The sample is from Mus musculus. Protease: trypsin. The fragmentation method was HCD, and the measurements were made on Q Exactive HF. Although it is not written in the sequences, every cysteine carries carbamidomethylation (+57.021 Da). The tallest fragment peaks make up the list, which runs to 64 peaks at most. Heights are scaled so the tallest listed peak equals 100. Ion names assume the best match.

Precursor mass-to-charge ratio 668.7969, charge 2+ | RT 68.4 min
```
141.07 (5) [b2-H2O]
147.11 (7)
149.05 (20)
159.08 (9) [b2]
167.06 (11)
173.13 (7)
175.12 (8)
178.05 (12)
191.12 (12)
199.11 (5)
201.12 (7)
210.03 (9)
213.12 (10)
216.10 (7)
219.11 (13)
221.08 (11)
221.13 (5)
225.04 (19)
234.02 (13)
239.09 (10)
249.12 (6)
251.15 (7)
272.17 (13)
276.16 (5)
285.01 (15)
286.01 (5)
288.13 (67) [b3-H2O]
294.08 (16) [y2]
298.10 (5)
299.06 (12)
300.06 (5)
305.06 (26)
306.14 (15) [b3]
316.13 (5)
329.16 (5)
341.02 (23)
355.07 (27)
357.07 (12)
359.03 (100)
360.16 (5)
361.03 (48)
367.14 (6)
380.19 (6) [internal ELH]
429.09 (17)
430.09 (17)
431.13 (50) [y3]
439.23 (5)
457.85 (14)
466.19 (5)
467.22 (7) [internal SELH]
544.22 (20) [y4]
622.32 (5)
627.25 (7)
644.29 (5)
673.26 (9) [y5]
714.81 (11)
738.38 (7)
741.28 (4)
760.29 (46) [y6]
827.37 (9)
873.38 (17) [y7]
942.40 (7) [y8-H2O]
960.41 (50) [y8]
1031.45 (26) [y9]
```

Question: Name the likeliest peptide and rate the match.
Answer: GTFASLSELHCD - 0.99

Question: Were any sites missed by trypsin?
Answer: No missed sites.

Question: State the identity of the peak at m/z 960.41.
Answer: Assignment for m/z 960.41: y8, i.e. the last 8 residues (SLSELHCD), charge 1+.

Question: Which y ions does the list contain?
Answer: y2, y3, y4, y5, y6, y7, y8 and y9.

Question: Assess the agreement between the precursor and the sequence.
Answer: The theoretical m/z is 668.7955, which gives an error of +2.0 ppm.